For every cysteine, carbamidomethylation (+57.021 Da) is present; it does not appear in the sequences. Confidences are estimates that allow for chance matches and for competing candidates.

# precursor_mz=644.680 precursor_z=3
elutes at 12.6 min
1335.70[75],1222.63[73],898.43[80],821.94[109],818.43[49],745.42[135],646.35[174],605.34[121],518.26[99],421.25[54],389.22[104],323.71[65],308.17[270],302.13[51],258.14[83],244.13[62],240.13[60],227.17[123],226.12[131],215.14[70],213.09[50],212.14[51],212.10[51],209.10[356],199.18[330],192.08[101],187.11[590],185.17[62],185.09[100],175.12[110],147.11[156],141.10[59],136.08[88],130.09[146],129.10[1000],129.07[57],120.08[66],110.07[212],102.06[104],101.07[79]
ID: ILEDKGTSTELVKENQK, probability 90%
Modified residues: none; Formula: C82H142N22O31; Theoretical neutral mass: 1931.0211 Da; Share of listed intensity explained: 44%; Bond coverage: 6 of 16; Organism: Homo sapiens; Precursor neutral mass: 1931.018 Da; Order not fixed by the main ion series: E3-L11, N15-Q16
Peak annotations: {"129.10": "y1-H2O", "199.18": "a2", "646.35": "y5", "147.11": "y1", "130.09": "y1-NH3", "745.42": "y6", "227.17": "b2", "102.06": "Imm-E", "389.22": "y3", "518.26": "y4", "258.14": "y2-NH3", "101.07": "Imm-Q"}

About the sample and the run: This one is from Homo sapiens. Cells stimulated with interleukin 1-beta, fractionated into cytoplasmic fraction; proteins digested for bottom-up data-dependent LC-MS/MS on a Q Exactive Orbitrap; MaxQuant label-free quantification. Peptides were generated by digestion with trypsin. Fragmentation | HCD.